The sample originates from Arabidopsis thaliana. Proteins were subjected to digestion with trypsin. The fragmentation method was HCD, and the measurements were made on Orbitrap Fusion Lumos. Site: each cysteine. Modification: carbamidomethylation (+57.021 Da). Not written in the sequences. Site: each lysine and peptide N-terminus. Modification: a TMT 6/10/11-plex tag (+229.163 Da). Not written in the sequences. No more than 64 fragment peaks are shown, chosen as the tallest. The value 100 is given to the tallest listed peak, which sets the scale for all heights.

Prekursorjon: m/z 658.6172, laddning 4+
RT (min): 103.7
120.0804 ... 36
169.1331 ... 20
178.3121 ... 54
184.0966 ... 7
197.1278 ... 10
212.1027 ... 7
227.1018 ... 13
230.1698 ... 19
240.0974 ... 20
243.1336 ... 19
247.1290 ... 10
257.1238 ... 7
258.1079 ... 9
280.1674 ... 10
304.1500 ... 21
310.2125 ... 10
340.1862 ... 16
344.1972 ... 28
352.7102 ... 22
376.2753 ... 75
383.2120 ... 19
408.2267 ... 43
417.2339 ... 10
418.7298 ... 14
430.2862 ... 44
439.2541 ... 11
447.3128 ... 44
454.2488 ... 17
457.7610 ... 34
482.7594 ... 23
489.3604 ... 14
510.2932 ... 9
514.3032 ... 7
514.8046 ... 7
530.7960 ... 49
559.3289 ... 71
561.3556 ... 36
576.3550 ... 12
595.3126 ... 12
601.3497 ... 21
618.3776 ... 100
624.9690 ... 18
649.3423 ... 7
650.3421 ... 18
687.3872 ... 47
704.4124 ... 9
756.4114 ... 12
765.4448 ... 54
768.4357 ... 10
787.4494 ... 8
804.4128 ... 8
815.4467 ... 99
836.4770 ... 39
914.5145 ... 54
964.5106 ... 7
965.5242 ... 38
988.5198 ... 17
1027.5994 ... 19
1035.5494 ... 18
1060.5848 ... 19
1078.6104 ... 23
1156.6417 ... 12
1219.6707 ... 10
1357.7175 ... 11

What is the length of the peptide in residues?
20 residues long.

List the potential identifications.
TVEQQVLESNPVLEAFGNAK
Certainty: firm, 99%

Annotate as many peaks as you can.
immonium F (120.08) | int. PV-CO (169.13) | int. PV (197.13) | int. NP (212.10) | whole tag (230.17) | int. EQ-H2O (240.10) | int. LE (243.13) | int. QQ (257.12) | int. EQ (258.11) | int. PVL (310.21) | y1 (376.28) | b2 (430.29) | int. PVLE (439.25) | y2 (447.31) | int. PVLEA (510.29) | b3 (559.33) | y3 (561.36) | y4-NH3 (601.35) | y4 (618.38) | b4 (687.39) | y5 (765.44) | a5 (787.45) | b5 (815.45) | y6 (836.48) | b6 (914.51) | y7 (965.52) | b7 (1027.60) | y8 (1078.61) | b8 (1156.64) | b10 (1357.72)

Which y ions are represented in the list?
y1, y2, y3, y4, y5, y6, y7 and y8.

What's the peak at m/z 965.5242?
For m/z 965.5242, the assignment is y7: the last 7 residues (EAFGNAK), charge 1+.